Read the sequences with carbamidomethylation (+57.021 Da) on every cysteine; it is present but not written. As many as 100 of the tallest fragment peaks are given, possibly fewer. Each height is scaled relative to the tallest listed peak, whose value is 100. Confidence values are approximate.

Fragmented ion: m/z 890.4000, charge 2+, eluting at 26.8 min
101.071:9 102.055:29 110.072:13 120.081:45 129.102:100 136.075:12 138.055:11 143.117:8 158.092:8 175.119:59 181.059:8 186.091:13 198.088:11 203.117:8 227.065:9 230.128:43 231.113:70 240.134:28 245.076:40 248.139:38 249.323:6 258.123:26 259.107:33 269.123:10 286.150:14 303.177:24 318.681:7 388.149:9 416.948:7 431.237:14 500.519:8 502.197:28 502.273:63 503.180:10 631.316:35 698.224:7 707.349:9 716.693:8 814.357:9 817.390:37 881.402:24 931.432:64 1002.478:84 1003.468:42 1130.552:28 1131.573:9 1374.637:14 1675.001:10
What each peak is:
mz,ion
175.119,y1
303.177,y2
431.237,y3
502.273,y4
631.316,y5
817.390,y6
931.432,y7
1002.478,y8
1130.552,y9
1374.637,y11
158.092,y1-NH3
286.150,y2-NH3
258.123,b2-H2O
259.107,b2-NH3
388.149,b3-NH3
502.197,b4-H2O
503.180,b4-NH3
101.071,a1
248.139,a2
881.402,p-NH3 2+
227.065,ED-H2O internal
245.076,ED internal
102.055,immonium E
120.081,immonium F
Ranked matches:
  QFEDEKANWEAQQR picked at isotope +1 70%
  Q(+0.98)FEDEKANWEAQQR 20%
The extra dalton could be deamidation or an isotope peak.
Protein: Septin-7 (SEPTIN7, Q16181)

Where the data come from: The sample was prepared from Homo sapiens. Recorded for this sample: strain: HUVEC (primary human umbilical vein endothelial cells); material: endothelial cells; extract: cytoplasmic protein fraction; treatment: untreated control; method: Q Exactive, data-dependent acquisition, label-free. Peptides were produced with trypsin as the protease. Fragmentation | HCD.